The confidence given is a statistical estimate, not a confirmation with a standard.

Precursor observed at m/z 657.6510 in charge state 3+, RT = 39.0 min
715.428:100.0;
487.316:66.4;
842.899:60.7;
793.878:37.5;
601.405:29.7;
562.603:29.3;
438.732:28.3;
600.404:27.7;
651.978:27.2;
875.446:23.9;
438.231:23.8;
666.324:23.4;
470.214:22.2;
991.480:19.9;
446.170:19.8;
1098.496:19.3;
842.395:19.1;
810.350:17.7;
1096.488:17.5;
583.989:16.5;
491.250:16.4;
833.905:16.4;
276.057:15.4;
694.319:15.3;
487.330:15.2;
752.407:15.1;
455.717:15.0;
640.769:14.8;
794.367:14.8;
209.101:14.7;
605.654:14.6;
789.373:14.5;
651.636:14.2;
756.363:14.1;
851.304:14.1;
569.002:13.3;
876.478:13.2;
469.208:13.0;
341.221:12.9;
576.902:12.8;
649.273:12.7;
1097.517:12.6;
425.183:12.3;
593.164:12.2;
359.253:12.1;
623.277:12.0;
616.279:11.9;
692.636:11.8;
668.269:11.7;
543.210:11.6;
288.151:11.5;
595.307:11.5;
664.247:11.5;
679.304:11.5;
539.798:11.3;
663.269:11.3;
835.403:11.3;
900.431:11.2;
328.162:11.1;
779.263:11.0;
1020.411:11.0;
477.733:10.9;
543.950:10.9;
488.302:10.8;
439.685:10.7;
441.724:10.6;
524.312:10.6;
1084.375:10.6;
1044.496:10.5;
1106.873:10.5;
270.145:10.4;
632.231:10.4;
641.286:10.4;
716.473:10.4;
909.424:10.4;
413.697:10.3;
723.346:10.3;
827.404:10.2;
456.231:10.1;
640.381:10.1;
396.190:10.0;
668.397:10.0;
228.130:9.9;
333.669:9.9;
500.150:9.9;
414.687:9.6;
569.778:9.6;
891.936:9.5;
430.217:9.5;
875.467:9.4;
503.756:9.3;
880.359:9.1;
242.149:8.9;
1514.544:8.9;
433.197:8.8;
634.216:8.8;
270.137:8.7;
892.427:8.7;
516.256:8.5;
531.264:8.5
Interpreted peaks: y5 = 487.330 | y6 = 600.404 | y7 = 715.428 | y8 = 875.467 | y8^2 = 438.231 | y10^2 = 531.264 | y15^2 = 793.878 | y16^2 = 842.395 | y17^2 = 891.936 | b3 = 288.151 | b7 = 756.363 | b8 = 827.404 | b9^2 = 455.717 | b10^2 = 491.250 | b11 = 1096.488 | y10-17 = 1044.496 | y16-17^2 = 833.905 | b3-18 = 270.145 | b9-18 = 892.427 | prec-17^3 = 651.978 | int(LGA) = 242.149 | int(C(+57.02)DLG) = 446.170
Proposed sequence: STVPHAYAT(-18.01)ADC(+57.02)DLGAVLK
Chance of being right: 90%
Runners-up: none
PTMs: dehydration on T9 and carbamidomethylation on C12
Calculated monoisotopic mass: 1969.9568 Da
Error: -13.0 ppm
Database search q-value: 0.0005
Measured neutral mass: 1969.931 Da

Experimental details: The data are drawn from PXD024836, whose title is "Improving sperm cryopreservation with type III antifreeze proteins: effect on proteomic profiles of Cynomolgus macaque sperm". Recorded for this sample: organism: Macaca fascicularis; material: sperm. Proteins were digested with trypsin. MS used: timsTOF Pro.